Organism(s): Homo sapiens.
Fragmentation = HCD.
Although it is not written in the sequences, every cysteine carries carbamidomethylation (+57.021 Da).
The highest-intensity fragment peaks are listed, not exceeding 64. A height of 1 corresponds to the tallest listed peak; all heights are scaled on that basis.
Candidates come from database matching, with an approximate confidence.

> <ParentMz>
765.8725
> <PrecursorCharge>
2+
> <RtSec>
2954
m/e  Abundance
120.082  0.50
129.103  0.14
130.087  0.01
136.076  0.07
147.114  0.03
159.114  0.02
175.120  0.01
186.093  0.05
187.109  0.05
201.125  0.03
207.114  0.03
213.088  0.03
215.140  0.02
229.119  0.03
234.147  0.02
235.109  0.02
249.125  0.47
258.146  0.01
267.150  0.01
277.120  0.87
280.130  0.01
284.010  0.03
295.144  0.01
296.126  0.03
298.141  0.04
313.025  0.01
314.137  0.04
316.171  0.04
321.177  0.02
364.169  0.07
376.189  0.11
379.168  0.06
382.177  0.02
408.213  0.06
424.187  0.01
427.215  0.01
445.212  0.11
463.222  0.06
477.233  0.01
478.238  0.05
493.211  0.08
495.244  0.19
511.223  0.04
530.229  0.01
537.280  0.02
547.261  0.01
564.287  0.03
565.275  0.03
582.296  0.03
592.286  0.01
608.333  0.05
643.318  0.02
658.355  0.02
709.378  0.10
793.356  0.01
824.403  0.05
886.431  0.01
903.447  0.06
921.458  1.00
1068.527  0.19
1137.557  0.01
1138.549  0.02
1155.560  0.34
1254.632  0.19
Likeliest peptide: FEVSFPDTISSSSK (high)
PTMs: none | Error: +3.6 ppm | Explained intensity: 85% | From protein: DnaJ homolog subfamily B member 4 (DNAJB4, Q9UDY4) | Position in protein: 314-327 | Organism: Homo sapiens
Peak labels: 120.082 [immonium F], 129.103 [y1-H2O], 130.087 [y1-NH3], 147.114 [y1], 159.114 [int. VS-CO], 187.109 [int. VS], 201.125 [int. IS], 207.114 [int. SF-CO], 213.088 [int. PD], 215.140 [int. TI], 229.119 [int. EV], 234.147 [y2], 235.109 [int. SF], 249.125 [a2], 277.120 [b2], 296.126 [int. PDT-H2O], 314.137 [int. PDT], 321.177 [y3], 376.189 [b3], 408.213 [y4], 445.212 [b4-H2O], 463.222 [b4], 477.233 [y5-H2O], 495.244 [y5], 592.286 [b5-H2O], 608.333 [y6], 709.378 [y7], 824.403 [y8], 903.447 [y9-H2O], 921.458 [y9], 1068.527 [y10], 1137.557 [y11-H2O], 1155.560 [y11], 1254.632 [y12]